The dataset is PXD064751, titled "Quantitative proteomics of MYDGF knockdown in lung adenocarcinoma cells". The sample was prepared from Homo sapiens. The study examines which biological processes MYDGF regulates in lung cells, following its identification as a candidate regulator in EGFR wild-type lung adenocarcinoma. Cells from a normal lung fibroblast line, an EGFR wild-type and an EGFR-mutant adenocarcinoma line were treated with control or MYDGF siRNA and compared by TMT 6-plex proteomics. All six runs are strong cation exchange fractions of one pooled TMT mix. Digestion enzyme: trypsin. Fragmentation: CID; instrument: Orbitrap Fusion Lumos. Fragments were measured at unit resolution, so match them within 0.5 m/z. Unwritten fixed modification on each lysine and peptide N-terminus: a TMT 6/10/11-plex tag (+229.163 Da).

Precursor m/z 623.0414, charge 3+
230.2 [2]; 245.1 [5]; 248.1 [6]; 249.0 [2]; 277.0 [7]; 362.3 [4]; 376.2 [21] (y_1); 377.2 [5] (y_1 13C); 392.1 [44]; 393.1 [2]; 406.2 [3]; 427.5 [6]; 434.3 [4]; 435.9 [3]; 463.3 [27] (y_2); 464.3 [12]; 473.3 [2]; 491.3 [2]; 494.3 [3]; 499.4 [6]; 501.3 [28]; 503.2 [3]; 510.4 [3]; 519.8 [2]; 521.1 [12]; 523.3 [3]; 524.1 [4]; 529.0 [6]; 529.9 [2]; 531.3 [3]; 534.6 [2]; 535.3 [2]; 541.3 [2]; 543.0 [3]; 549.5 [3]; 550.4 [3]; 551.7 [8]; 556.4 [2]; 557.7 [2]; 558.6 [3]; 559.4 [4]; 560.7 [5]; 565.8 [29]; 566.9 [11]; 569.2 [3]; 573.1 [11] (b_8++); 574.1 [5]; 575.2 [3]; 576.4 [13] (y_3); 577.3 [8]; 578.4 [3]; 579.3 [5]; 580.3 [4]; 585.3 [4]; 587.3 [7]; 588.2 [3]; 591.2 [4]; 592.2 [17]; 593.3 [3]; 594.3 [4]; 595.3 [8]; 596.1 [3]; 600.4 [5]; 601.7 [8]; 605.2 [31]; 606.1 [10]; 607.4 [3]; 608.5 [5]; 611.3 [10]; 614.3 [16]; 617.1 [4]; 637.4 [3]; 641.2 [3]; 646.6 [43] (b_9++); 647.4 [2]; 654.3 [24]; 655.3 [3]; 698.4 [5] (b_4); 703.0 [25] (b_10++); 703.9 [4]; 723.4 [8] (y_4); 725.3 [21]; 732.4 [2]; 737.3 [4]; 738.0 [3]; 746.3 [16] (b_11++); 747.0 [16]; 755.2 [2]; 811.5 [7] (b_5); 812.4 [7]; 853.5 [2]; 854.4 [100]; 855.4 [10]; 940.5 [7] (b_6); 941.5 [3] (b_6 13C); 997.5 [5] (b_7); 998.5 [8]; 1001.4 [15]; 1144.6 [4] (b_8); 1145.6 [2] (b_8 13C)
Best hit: LLELIEGFM(+15.99)LSK
Probability: 90%
Competing matches: none found
Mods: oxidation on M9
Formula: C81[13C]8H149N15[15N]2O23S
Theoretical neutral mass: 1866.0942 Da
Intensity explained: 23%
Bonds covered: 8 of 11
Source protein: Probable bifunctional dTTP/UTP pyrophosphatase/methyltransferase protein (ASMTL, O95671)
Position in protein: 288-299
Protein's organism: Homo sapiens
Measured neutral mass: 1866.102 Da
Order not fixed by the main ion series: L1-L4